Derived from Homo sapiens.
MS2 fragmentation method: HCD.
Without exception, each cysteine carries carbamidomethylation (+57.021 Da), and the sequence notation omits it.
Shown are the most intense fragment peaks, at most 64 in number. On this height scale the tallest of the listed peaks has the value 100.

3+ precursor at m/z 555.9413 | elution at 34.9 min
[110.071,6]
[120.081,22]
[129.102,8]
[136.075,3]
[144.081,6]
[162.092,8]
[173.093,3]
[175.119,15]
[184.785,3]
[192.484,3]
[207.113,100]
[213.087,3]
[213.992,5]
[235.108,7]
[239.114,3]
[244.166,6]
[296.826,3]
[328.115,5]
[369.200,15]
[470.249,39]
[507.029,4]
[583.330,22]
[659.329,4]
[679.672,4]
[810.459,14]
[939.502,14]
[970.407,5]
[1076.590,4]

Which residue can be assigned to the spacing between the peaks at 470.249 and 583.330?
Between the peaks lies a gap of 113.081, matching leucine or isoleucine (L/I), for which the residue mass is 113.084.

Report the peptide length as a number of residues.
Peptide length = 15 residues.

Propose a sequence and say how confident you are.
SFNGPSHENIITHGR [high]

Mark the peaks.
175.119 y1, 369.200 y3, 470.249 y4, 583.330 y5, 810.459 y7, 939.502 y8, 235.108 b2, 970.407 b9, 207.113 a2, 239.114 TH internal, 110.071 imm H, 120.081 imm F

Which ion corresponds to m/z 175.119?
At m/z 175.119: y1, corresponding to the last residue (R), charge 1+.